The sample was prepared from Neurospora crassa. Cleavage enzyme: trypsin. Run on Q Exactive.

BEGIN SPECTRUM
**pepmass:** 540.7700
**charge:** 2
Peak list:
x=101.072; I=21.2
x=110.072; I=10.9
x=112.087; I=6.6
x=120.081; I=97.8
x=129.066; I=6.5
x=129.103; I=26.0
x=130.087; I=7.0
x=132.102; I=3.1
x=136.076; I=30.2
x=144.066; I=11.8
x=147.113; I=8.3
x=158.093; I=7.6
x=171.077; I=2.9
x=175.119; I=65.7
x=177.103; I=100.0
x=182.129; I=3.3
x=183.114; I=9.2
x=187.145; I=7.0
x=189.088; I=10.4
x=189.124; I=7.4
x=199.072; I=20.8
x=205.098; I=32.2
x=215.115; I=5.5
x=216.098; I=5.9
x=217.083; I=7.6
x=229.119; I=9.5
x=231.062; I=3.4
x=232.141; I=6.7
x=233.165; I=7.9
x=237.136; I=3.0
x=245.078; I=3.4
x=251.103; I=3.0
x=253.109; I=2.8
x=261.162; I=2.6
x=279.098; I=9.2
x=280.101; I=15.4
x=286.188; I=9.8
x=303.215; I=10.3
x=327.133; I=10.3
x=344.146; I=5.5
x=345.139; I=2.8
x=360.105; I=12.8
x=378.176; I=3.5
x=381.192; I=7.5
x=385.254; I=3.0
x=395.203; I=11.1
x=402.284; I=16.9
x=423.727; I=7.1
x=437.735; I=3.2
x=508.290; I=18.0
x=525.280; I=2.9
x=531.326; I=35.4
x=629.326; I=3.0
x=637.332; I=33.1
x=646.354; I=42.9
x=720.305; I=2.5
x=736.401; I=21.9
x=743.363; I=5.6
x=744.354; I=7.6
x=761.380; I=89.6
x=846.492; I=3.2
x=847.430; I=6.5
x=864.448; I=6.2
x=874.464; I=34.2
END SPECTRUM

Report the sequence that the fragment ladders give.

The neutral mass calculated from the precursor m/z 540.7700 and charge 2+ is 1079.525 Da.

Reading the y ions from the C-terminus, with water plus a proton (19.018) as the start:
y1 175.119: +156.101 = R
y2 232.141: +57.022 = G
y3 395.203: +163.062 = Y
y4 508.290: +113.087 = L/I
y5 637.332: +129.042 = E
y6 736.401: +99.069 = V
y7 864.448: +128.047 = Q
Last y -> MH+ (whole peptide): 216.08 = a gap, perhaps D + T, or E + S

b ions read from the N-terminal end; the starting point is a proton (1.007):
b2 217.083: +216.076 = a gap, perhaps D + T, or E + S
b3 345.139: +128.056 = Q

These singly charged ions give only part of the sequence: <gap 216.076>QVELYGR. L = Leu or Ile.

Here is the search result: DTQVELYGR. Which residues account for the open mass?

The gap of 216.076 is DT, calculated 216.075.
The whole peptide comes to 1079.525 Da, against 1079.525 measured.

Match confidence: secure, 99%
Annotation: 175.119 -> y1; 637.332 -> y5; 136.076 -> immonium Y; 736.401 -> y6; 101.072 -> immonium Q; 199.072 -> b2-H2O; 508.290 -> y4; 395.203 -> y3; 189.088 -> a2; 327.133 -> b3-H2O; 217.083 -> b2; 158.093 -> y1-NH3; 423.727 -> y7-H2O++; 232.141 -> y2; 112.087 -> immonium R-NH3; 847.430 -> y7-NH3; 864.448 -> y7; 215.115 -> y2-NH3; 378.176 -> y3-NH3; 345.139 -> b3